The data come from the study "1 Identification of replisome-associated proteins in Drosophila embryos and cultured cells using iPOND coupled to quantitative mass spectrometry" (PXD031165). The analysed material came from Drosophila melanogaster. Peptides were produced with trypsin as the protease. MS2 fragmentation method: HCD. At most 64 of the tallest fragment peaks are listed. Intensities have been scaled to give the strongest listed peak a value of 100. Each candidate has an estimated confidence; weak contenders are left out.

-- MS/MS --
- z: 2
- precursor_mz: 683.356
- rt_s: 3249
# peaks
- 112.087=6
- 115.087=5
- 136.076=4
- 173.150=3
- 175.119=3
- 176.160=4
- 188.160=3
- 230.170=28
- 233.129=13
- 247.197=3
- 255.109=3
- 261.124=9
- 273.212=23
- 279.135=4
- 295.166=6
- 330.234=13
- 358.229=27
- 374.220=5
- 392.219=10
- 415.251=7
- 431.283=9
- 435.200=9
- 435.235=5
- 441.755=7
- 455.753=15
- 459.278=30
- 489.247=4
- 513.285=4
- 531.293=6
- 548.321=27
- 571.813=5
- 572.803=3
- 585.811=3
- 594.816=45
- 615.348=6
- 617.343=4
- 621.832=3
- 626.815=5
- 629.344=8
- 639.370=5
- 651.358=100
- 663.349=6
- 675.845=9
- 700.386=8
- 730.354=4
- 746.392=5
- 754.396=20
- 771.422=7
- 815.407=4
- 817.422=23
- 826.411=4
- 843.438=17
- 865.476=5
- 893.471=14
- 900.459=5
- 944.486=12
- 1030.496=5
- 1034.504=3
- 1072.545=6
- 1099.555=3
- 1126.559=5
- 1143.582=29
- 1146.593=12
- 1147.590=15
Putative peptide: (tmt)-QTPM(ox)DRPYL
Match probability: 99%
Modified residues: a TMT 6/10/11-plex tag on the N-terminus and oxidation on M4 | Calculated mass: 1364.6961 Da | Share of listed intensity explained: 46% | Bonds covered: 6 of 8 | Protein: Large ribosomal subunit protein mL42 (mRpL42, Q7K0A0) | Protein positions: 116-124 | Taxon: Drosophila melanogaster
Ions assigned:
295.166: y2
392.219: y3
548.321: y4
663.349: y5
358.229: b1
459.278: b2
531.293: y4-17
843.438: y7-64
944.486: y8-64
639.370: b4-64
754.396: b5-64
330.234: a1
431.283: a2
651.358: parent-64^2
112.087: imm. R-17
136.076: imm. Y
230.170: intact tag